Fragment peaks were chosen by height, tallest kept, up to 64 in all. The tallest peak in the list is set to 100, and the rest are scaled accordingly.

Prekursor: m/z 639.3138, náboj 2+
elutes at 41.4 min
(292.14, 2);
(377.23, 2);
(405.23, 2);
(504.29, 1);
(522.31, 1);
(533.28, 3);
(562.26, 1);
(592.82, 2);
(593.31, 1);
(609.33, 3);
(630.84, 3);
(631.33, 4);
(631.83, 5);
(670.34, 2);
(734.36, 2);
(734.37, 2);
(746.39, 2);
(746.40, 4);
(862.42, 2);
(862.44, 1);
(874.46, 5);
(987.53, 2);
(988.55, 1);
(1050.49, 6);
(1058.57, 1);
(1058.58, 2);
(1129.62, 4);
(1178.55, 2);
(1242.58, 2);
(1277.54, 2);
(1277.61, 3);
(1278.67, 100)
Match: VQGMQETLDTR
ID confidence: 90%
Next best: none found
PTMs: none | Calculated monoisotopic mass: 1276.6082 Da | Precursor mass error: +3.8 ppm | Backbone bonds with an ion: 4 of 10 | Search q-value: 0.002 | Precursor neutral mass: 1276.613 Da
Ions assigned:
1050.49	y9
1277.61	prec
862.42	y7
1178.55	y10
734.37	y6

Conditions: The peptides result from digestion with trypsin. Which instrument? timsTOF HT.